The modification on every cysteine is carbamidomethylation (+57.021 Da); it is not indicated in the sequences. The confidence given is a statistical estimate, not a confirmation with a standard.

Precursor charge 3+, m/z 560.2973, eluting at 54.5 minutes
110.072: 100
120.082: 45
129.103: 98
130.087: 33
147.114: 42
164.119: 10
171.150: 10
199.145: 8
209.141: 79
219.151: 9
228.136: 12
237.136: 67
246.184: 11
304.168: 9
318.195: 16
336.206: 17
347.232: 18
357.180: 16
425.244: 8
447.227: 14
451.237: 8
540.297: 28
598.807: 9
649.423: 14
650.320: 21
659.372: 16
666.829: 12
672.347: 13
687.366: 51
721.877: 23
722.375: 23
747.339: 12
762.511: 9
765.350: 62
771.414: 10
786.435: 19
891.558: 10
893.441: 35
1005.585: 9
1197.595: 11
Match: HVVFGFVKDGMDTVK 0.99
Molecular formula: C77H119N19O21S
Theoretical neutral mass: 1677.8549 Da
Error: +9.0 ppm
Share of listed intensity explained: 89%
Backbone bonds with an ion: 12 of 14
Source protein: E3 SUMO-protein ligase RanBP2 (RANBP2, P49792)
Protein positions: 3186-3200
Species: Homo sapiens
Order not fixed by the main ion series: G10-D12
Assignments: 147.114: y1, 246.184: y2, 347.232: y3, 650.320: y6, 765.350: y7, 893.441: y8, 447.227: y8²⁺, 598.807: y11²⁺, 672.347: y12²⁺, 721.877: y13²⁺, 771.414: y14²⁺, 237.136: b2, 336.206: b3, 540.297: b5, 687.366: b6, 786.435: b7, 666.829: b12²⁺, 129.103: y1-H2O, 130.087: y1-NH3, 747.339: y7-H2O, 318.195: b3-H2O, 209.141: a2, 659.372: a6, 171.150: int(VV-CO), 199.145: int(VV), 304.168: int(VFG), 451.237: int(VFGF), 110.072: imm H, 120.082: imm F, 722.375: y13²⁺ isotope

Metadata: Sample from Homo sapiens. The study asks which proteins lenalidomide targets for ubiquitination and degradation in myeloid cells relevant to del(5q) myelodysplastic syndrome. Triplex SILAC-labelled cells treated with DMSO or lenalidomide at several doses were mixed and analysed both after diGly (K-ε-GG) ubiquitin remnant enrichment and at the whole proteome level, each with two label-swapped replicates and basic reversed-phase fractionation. Sample details: extract: whole proteome; method: triplex SILAC (light/medium/heavy), basic reversed-phase fractionation, Q Exactive; silac mix: light DMSO, medium lenalidomide 1 uM, heavy lenalidomide 10 uM; fraction: 18. Enzymatic digestion was performed using trypsin. Method used for fragmentation: HCD.